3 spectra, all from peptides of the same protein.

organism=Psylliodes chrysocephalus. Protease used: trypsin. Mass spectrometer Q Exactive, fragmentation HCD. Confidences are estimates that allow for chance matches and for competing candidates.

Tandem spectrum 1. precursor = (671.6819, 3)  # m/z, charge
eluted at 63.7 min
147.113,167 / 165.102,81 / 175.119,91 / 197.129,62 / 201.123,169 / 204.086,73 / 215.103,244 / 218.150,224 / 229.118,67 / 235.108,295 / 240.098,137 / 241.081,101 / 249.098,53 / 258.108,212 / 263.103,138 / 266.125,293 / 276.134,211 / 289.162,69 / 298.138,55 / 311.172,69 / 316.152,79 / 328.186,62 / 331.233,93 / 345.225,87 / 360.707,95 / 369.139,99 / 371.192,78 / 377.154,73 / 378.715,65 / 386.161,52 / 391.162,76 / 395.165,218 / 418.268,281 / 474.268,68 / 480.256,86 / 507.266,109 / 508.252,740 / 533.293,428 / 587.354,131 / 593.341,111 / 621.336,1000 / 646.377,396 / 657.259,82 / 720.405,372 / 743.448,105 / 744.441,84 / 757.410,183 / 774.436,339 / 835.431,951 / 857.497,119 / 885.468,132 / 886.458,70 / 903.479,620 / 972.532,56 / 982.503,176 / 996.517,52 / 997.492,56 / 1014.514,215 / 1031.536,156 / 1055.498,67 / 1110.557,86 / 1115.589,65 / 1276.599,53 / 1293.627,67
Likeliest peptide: HQEIIVDFQEQIDSLAK
Confidence: 0.99
Annotation:
* 147.113 = y1
* 201.123 = y2-NH3
* 215.103 = VD internal
* 218.150 = y2
* 229.118 = ID internal
* 235.108 = DF-CO internal
* 240.098 = QE-H2O internal
* 249.098 = b2-NH3
* 258.108 = QE internal
* 263.103 = DF internal
* 266.125 = b2
* 276.134 = FQ internal
* 298.138 = IDS-H2O internal
* 311.172 = b5^2+
* 316.152 = IDS internal
* 328.186 = IVD internal
* 331.233 = y3
* 360.707 = b6^2+
* 371.192 = QEI internal
* 377.154 = b3-H2O
* 378.715 = y7-H2O^2+
* 391.162 = DFQ internal
* 395.165 = b3
* 418.268 = y4
* 480.256 = a4
* 507.266 = y9-H2O^2+
* 508.252 = b4
* 533.293 = y5
* 593.341 = a5
* 621.336 = b5
* 646.377 = y6
* 720.405 = b6
* 757.410 = y7-NH3
* 774.436 = y7
* 835.431 = b7
* 885.468 = y8-H2O
* 886.458 = y8-NH3
* 903.479 = y8
* 982.503 = b8
* 1014.514 = y9-NH3
* 1031.536 = y9
* 1110.557 = b9
* 1276.599 = y11-NH3
* 1293.627 = y11

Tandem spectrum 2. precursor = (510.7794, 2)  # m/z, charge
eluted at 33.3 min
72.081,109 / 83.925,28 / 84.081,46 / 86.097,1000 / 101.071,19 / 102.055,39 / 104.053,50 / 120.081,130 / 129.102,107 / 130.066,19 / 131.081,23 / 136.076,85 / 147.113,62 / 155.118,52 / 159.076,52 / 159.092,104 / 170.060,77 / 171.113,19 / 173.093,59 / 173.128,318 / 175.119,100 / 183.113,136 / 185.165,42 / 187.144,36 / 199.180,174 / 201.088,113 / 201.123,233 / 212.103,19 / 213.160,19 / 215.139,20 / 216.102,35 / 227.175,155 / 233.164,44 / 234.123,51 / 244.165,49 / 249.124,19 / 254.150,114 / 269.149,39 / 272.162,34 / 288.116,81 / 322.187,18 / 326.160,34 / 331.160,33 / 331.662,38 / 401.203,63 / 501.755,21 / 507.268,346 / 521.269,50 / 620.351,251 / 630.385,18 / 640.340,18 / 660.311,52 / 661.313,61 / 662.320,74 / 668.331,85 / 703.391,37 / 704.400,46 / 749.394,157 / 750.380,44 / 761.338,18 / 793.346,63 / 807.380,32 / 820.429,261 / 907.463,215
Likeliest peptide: LSAELGQFR
Confidence: 0.99
Annotation:
* 86.097 = L/I immonium
* 101.071 = Q immonium
* 102.055 = E immonium
* 120.081 = F immonium
* 131.081 = SA-CO internal
* 159.076 = SA internal
* 171.113 = LG internal
* 173.093 = AE-CO internal
* 173.128 = a2
* 175.119 = y1
* 183.113 = b2-H2O
* 201.088 = AE internal
* 201.123 = b2
* 244.165 = a3
* 254.150 = b3-H2O
* 272.162 = b3
* 288.116 = SAE internal
* 322.187 = y2
* 401.203 = b4
* 507.268 = y4
* 620.351 = y5
* 749.394 = y6
* 820.429 = y7
* 907.463 = y8

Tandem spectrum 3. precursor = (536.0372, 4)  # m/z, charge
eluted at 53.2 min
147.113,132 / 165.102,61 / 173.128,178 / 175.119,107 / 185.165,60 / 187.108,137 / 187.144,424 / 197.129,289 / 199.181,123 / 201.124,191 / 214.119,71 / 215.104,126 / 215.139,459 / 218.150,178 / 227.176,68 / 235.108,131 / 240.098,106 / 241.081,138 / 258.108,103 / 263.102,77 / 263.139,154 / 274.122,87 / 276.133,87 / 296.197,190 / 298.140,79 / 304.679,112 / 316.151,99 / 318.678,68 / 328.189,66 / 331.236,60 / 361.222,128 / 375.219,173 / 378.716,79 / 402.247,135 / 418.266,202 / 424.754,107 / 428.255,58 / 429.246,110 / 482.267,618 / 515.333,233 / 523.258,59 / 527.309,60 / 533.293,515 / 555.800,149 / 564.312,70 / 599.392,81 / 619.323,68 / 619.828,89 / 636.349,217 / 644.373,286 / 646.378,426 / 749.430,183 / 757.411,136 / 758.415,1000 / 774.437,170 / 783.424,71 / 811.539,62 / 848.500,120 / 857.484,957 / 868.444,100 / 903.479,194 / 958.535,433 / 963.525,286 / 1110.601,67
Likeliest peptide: KHQEIIVDFQEQIDSLAK
Confidence: 0.99
Annotation:
* 147.113 = y1
* 201.124 = y2-NH3
* 218.150 = y2
* 298.140 = IDS-H2O internal
* 316.151 = IDS internal
* 318.678 = b5^2+
* 328.189 = IVD internal
* 331.236 = y3
* 375.219 = b6^2+
* 378.716 = y7-H2O^2+
* 418.266 = y4
* 424.754 = b7^2+
* 482.267 = b8^2+
* 523.258 = b4
* 533.293 = y5
* 555.800 = b9^2+
* 619.323 = b5-NH3
* 619.828 = b10^2+
* 636.349 = b5
* 646.378 = y6
* 749.430 = b6
* 757.411 = y7-NH3
* 774.437 = y7
* 848.500 = b7
* 903.479 = y8
* 963.525 = b8
* 1110.601 = b9

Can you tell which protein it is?
Paramyosin (PSYICH_LOCUS13448, A0A9P0GES1).

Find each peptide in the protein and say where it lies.
KHQEIIVDFQEQIDSLAK (123-140), HQEIIVDFQEQIDSLAK (124-140), LSAELGQFR (489-497).

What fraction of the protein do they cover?
Covered residues: 27/878 (3%).